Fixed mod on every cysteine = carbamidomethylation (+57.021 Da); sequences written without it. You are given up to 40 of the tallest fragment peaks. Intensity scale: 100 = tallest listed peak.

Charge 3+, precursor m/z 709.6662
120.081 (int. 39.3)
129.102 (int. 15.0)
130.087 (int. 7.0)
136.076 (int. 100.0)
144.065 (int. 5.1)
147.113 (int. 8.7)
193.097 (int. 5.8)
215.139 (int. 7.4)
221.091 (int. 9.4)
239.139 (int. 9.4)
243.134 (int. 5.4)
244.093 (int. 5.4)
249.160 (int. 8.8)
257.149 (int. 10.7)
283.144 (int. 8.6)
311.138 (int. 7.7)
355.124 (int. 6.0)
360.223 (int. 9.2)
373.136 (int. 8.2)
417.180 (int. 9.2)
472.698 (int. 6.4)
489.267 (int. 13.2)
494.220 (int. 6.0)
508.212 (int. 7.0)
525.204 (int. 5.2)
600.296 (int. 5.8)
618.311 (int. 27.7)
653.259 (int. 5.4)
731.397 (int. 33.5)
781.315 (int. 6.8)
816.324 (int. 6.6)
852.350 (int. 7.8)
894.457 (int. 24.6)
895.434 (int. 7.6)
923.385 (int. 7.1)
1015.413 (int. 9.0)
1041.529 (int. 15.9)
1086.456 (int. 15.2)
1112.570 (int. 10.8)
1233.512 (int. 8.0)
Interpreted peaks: 120.081 [imm. F], 129.102 [y1-H2O], 130.087 [y1-NH3], 136.076 [imm. Y], 147.113 [y1], 193.097 [a2], 215.139 [int IE-CO], 221.091 [b2], 243.134 [int IE], 244.093 [int EN], 283.144 [int FY-CO], 311.138 [int FY], 355.124 [int EEN-H2O], 360.223 [y3], 373.136 [int EEN], 472.698 [b8++], 489.267 [y4], 508.212 [b9++], 600.296 [y5-H2O], 618.311 [y5], 731.397 [y6], 816.324 [b7], 894.457 [y7], 1015.413 [b9], 1041.529 [y8], 1086.456 [b10], 1112.570 [y9], 1233.512 [b11]
Sequences that fit:
- YGENSHQQAAFYIEENVK, probability 99%
Modifications: none
Chemical formula: C94H135N25O32
Theoretical neutral mass: 2125.9705 Da
Precursor error: +2.9 ppm
Matched intensity: 83%
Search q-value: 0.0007
Protein's organism: Escherichia coli
Precursor neutral mass: 2125.977 Da
Residues the ladder does not order: Y1-G2, E3-Q7, N16-V17

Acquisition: Organism(s): Escherichia coli. Sample details: strain: JW0336 (Keio collection, lacI deletion); material: affinity-purified Pdu microcompartments; treatment: L-arabinose induction; dose: 0.4% L-arabinose; time: 1 h induction; medium: M9 minimal medium with 0.2% glucose; extract: SDS-PAGE gel band tryptic digest; method: nanoLC C18, solariX XR FT-ICR, HCD MS/MS. Proteins were subjected to digestion with trypsin. Fragmentation was carried out by HCD.